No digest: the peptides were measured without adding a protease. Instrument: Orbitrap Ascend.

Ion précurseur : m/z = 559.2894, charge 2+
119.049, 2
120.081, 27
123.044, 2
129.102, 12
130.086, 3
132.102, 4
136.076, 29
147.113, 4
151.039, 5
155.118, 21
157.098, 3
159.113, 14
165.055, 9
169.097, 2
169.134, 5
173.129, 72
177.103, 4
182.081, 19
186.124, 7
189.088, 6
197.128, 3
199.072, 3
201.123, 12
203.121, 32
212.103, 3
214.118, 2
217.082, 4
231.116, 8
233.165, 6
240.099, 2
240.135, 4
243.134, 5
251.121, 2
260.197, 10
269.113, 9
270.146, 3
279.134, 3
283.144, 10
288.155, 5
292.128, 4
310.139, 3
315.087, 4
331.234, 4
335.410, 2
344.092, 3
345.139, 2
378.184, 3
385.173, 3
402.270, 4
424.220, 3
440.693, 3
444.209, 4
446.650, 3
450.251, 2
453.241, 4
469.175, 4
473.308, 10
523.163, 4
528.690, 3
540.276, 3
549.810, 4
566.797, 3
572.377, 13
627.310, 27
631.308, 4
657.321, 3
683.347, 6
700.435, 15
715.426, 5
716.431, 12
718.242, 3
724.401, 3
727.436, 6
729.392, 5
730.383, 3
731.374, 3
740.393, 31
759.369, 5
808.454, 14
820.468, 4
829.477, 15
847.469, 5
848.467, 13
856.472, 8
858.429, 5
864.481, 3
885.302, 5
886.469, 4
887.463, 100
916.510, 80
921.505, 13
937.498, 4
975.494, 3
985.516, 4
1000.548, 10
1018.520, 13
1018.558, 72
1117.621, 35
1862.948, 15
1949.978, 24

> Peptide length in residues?
The peptide is 9 residues long.

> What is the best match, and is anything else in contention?
VMFLSRTTY
Probability correct: 99%

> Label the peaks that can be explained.
120.081: immonium F, 136.076: immonium Y, 182.081: y1, 203.121: a2, 231.116: b2, 378.184: b3, 540.276: y4, 627.310: y5, 740.393: y6, 887.463: y7
Probably co-isolated: VPGTEFVQKL, 2+, precursor 559.32. Ions: 132.102: y1, 197.128: b2, 260.197: y2, 631.308: b6, 864.481: y7, 921.505: y8, 1018.558: y9